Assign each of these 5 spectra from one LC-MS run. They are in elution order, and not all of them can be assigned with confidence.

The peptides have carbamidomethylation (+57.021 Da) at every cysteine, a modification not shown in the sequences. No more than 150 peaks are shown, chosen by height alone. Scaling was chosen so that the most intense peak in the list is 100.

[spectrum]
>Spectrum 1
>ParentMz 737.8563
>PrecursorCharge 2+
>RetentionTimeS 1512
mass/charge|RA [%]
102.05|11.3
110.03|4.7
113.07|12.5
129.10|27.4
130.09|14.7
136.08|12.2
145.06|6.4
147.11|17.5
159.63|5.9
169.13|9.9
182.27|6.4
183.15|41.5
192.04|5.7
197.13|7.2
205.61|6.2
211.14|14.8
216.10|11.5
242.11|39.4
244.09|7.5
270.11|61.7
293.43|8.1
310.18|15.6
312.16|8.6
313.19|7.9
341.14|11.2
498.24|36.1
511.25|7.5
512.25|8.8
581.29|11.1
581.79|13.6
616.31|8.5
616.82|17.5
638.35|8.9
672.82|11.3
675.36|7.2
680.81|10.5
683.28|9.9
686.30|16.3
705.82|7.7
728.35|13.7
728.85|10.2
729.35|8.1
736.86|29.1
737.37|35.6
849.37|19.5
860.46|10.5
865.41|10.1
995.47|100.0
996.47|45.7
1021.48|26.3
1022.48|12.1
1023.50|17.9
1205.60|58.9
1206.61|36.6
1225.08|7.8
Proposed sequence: no confident match

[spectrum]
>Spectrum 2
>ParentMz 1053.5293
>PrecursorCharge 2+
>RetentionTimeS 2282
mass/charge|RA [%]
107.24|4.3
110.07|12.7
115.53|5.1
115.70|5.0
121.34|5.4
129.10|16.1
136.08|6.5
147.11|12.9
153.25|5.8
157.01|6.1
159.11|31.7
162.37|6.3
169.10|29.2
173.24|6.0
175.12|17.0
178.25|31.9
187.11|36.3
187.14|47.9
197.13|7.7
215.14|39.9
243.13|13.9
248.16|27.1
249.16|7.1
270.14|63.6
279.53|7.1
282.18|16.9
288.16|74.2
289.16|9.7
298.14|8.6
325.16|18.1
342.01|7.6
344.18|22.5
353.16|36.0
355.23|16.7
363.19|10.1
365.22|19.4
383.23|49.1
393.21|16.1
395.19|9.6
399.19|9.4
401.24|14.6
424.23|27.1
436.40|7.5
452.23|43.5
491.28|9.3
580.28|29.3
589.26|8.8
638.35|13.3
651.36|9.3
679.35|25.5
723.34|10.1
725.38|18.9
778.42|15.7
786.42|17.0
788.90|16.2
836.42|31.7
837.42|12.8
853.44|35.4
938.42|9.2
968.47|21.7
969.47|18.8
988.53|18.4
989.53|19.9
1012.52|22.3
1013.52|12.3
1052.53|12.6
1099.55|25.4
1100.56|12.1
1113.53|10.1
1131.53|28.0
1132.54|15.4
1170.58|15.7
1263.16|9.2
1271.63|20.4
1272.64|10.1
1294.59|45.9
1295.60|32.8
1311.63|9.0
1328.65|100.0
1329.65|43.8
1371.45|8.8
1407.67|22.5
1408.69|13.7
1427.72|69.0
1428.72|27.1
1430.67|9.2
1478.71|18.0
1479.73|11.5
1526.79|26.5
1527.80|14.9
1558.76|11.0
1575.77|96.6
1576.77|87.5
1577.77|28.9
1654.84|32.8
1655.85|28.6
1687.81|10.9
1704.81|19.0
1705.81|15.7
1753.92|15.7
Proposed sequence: no peptide assigned
Several fragments fit a peptide of similar m/z: SVTIEPAIYYDQSFKDTK (2+), giving y1 147.11 | b2 187.11 | y2 248.16 | b3 288.16 | y3 363.19 | b4 401.24 | y4 491.28 | y5 638.35 | y6 725.38 | y7 853.44 | y8 968.47 | y9 1131.53 | y10 1294.59 | y11 1407.67 | y12 1478.71 | y13 1575.77 | y14 1704.81

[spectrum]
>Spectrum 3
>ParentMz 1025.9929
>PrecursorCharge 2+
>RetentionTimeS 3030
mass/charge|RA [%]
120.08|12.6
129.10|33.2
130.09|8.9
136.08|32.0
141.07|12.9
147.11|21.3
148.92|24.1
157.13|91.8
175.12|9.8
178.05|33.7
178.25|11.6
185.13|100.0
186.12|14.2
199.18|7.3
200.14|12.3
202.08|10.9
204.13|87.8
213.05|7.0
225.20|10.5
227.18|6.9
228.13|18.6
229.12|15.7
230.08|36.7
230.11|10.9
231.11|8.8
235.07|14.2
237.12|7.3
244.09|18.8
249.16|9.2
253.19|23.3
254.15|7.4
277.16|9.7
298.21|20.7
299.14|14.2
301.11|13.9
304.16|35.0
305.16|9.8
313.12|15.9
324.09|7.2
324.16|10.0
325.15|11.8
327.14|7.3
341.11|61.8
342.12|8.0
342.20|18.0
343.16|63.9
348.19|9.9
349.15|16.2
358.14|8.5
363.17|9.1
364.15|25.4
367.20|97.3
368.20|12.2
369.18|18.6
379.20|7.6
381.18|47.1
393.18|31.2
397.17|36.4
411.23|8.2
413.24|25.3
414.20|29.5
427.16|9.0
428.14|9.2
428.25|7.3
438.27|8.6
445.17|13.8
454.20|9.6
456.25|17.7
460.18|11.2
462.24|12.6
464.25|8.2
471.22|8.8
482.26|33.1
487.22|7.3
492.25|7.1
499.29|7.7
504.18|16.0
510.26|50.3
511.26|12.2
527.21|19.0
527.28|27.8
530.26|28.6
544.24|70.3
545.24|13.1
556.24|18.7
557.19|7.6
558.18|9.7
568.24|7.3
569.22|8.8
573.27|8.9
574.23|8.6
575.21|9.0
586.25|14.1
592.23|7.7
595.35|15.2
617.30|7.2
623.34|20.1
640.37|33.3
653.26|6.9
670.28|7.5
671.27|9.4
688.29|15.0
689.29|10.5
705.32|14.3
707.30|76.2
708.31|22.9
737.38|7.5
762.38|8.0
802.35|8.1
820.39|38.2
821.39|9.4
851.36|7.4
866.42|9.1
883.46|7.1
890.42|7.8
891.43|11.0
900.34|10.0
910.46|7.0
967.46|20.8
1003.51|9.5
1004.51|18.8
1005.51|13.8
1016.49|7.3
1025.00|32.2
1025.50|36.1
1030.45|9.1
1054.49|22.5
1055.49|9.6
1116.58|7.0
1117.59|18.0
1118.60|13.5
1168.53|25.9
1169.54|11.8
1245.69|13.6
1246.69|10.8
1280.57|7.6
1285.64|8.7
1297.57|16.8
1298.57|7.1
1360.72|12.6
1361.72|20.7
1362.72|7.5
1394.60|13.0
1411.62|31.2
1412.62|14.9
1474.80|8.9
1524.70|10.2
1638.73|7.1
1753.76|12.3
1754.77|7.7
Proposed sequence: unknown

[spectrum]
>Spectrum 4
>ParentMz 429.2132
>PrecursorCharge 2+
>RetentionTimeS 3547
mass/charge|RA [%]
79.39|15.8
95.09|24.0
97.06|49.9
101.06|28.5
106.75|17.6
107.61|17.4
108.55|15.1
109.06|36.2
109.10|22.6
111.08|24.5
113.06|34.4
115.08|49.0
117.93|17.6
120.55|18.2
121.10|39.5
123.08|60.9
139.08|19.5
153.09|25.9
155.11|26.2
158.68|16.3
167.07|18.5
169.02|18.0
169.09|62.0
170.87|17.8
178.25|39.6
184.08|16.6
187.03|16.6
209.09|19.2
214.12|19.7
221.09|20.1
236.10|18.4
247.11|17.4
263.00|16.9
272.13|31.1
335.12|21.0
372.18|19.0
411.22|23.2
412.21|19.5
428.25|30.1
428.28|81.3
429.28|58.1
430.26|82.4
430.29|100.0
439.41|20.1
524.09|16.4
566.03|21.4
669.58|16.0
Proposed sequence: unassigned

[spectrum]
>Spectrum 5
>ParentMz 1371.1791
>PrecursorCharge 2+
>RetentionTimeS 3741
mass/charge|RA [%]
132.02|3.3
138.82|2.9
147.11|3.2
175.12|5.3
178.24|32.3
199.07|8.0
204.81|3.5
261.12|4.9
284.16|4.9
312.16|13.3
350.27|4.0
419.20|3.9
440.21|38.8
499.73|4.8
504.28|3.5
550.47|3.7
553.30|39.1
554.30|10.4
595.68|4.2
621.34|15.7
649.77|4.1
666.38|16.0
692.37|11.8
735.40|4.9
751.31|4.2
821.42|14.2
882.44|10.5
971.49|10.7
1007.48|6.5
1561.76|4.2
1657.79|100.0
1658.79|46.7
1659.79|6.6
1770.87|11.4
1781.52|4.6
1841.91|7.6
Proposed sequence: unknown

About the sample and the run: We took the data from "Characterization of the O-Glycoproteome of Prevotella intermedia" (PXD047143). The sample under study is from Prevotella intermedia ATCC 25611 = DSM 20706. The sample was digested using trypsin. The spectra were recorded on Orbitrap Fusion Lumos.